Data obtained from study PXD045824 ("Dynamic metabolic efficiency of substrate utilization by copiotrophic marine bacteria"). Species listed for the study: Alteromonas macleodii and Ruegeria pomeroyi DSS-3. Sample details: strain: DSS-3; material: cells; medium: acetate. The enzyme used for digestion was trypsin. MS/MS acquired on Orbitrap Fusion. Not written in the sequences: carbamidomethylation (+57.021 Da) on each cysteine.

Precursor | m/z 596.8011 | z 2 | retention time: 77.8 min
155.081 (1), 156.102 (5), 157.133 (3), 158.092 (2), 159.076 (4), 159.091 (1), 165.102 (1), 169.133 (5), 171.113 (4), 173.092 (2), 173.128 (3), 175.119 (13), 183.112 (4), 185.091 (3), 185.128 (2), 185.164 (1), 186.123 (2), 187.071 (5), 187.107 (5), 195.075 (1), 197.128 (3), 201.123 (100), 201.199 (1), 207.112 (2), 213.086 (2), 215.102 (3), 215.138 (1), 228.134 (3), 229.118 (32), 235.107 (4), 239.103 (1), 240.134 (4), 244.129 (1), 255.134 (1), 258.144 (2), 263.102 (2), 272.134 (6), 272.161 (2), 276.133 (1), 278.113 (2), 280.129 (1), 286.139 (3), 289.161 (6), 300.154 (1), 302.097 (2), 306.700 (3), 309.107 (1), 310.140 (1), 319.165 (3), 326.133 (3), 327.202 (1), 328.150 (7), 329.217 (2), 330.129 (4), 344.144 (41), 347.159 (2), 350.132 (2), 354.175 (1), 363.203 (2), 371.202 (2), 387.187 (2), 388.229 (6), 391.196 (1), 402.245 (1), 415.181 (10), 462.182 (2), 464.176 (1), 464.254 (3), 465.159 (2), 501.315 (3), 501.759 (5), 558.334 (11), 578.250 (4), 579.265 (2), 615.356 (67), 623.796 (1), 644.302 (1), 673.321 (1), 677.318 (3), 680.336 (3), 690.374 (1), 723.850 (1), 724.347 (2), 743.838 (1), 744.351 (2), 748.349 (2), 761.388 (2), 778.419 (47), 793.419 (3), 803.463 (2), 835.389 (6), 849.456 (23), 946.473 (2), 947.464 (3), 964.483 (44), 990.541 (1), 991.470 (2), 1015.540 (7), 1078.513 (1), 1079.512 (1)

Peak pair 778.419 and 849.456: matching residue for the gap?
The gap amounts to 71.037; the matching residue is alanine (A) at residue mass 71.037.

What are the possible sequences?
#1 DIDAYGGLVNR (99%)

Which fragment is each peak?
175.12 -> y1 | 289.16 -> y2 | 388.23 -> y3 | 501.32 -> y4 | 558.33 -> y5 | 615.36 -> y6 | 778.42 -> y7 | 849.46 -> y8 | 964.48 -> y9 | 229.12 -> b2 | 344.14 -> b3 | 415.18 -> b4 | 578.25 -> b5 | 158.09 -> y1-17 | 272.13 -> y2-17 | 371.20 -> y3-17 | 761.39 -> y7-17 | 946.47 -> y9-18 | 947.46 -> y9-17 | 326.13 -> b3-18 | 201.12 -> a2 | 387.19 -> a4 | 159.08 -> internal DA-28 | 187.07 -> internal DA | 207.11 -> internal AY-28 | 228.13 -> internal GGL | 235.11 -> internal AY | 278.11 -> internal YGG | 300.15 -> internal IDA | 327.20 -> internal LVN | 350.13 -> internal DAY | 391.20 -> internal YGGL
Another precursor seems to contribute: GIDVDFQPDLGKDKDK, 3+, precursor 597.30. Ions: 171.11 -> b2 | 286.14 -> b3 | 690.37 -> y6 | 803.46 -> y7 | 1015.54 -> y9